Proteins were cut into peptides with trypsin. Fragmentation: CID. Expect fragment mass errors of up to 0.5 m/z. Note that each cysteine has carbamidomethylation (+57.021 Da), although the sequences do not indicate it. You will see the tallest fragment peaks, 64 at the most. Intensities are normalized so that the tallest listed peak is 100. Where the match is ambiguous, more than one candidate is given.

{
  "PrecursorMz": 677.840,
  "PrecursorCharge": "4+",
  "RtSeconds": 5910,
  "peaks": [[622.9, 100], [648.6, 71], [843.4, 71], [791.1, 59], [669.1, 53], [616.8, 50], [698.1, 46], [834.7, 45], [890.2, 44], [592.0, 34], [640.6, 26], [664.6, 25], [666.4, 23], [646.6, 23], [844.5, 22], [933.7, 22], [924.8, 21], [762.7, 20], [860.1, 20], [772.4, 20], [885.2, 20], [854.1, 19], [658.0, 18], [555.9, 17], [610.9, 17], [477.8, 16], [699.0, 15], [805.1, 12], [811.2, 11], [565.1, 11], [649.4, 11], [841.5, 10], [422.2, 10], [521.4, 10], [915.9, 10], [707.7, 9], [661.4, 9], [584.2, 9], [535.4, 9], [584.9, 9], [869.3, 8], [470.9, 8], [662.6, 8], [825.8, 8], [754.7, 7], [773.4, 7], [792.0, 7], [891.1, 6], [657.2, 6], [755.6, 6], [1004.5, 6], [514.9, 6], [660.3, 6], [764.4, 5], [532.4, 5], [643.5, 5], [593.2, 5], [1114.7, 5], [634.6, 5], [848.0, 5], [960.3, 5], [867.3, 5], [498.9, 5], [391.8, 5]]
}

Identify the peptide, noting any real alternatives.
MFNHLEAPTSGEVIIDGDHIGQLSK (secure, 99%)

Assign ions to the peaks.
391.8 y7++; 422.2 b7++; 470.9 b8++; 477.8 y9++; 521.4 b9++; 532.4 y5; 535.4 y10++; 592.0 y11++; 622.9 y18+++; 646.6 y19+++; 648.6 y12++; 658.0 b12++; 698.1 y13++; 707.7 b13++; 762.7 y14++; 772.4 b6; 773.4 b6 isotope; 791.1 y15++; 834.7 y16++; 843.4 b7; 844.5 b7 isotope; 860.1 y24+++; 885.2 y17++; 933.7 y18++

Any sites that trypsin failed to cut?
Missed cleavages: none.

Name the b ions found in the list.
b6, b7, b8, b9, b12 and b13.